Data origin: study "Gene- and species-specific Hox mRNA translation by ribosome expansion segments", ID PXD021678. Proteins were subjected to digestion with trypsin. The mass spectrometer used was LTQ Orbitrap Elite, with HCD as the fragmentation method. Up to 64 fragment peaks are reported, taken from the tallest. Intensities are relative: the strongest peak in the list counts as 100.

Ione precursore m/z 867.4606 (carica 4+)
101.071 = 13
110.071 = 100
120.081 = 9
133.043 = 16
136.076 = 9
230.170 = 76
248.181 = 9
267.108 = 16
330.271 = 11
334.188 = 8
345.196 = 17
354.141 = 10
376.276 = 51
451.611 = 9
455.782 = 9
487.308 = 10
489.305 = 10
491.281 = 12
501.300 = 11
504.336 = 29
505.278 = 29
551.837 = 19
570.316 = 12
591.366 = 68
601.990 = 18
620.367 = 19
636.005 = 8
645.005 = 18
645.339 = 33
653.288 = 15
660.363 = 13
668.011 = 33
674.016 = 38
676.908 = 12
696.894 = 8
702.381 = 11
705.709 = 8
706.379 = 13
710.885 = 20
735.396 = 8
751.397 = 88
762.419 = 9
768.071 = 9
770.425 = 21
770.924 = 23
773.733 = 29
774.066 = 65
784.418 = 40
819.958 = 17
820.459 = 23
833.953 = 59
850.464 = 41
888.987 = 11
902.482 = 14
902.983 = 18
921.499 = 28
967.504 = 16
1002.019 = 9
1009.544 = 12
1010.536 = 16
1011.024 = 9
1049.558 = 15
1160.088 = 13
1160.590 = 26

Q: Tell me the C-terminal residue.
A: Lysine, i.e. K.

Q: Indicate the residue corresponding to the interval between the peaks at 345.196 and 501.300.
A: The spacing comes out at 156.104. That corresponds to arginine (R), residue mass 156.101.

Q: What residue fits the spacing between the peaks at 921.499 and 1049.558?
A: Observed 128.059, residue mass 128.059, matched to glutamine (Q).

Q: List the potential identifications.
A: (tmt)-DRC(triox)K(tmt)PVNTFVHESLADVQAVC(cam)SQK(tmt) (0.90)

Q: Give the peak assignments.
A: y1 376.276 | y2 504.336 | y3 591.366 | y4 751.397 | y5 850.464 | y6 921.499 | y7 1049.558 | b1 345.196 | b2 501.300 | b4 1009.544 | b4²⁺ 505.278 | b7²⁺ 660.363 | b8²⁺ 710.885 | b9²⁺ 784.418 | b10²⁺ 833.953 | b11²⁺ 902.482 | b11³⁺ 601.990 | b12³⁺ 645.005 | b13³⁺ 674.016 | b15³⁺ 735.396 | b16²⁺ 1160.088 | b16³⁺ 773.733 | y2-NH3 487.308 | internal-HE 267.108 | internal-HES 354.141 | imm. Q 101.071 | imm. H 110.071 | imm. F 120.081 | imm. C(cam) 133.043 | tag ion 230.170 | b12³⁺+i 645.339 | b16³⁺+i 774.066 | b11²⁺+i 902.983 | b16²⁺+i 1160.590

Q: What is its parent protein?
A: Ribonuclease pancreatic (RNASE1, P61823, Bos taurus), residues 64 to 87.

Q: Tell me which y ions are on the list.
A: y1, y2, y3, y4, y5, y6 and y7.

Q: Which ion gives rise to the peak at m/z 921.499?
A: The peak at m/z 921.499 is assigned to y6, which represents the last 6 residues (AVCSQK), charge 1+.

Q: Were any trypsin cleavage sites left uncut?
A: Number missed: 1, directly after R2.